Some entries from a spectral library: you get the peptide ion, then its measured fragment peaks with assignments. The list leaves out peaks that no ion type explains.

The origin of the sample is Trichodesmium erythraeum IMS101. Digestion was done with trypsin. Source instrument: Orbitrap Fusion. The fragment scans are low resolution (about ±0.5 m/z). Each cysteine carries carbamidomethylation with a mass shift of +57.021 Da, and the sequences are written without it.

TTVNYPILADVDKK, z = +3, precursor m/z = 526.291
> 136.07 <40> imm. Y
> 147.12 <20> y1
> 175.09 <70> a2
> 185.06 <36> b2-H2O
> 203.13 <39> b2
> 275.20 <62> y2
> 284.11 <47> b3-H2O
> 390.21 <24> y3
> 416.23 <19> b4
> 489.29 <40> y4
> 500.26 <30> y9(2+)
> 551.25 <16> a5
> 561.18 <33> b5-H2O
> 579.29 <39> b5
> 604.26 <46> y5
> 675.33 <66> y6
> 788.41 <100> y7
> 901.48 <22> y8
> 902.48 <27> b8
> 998.51 <85> y9
Certainty: 0.99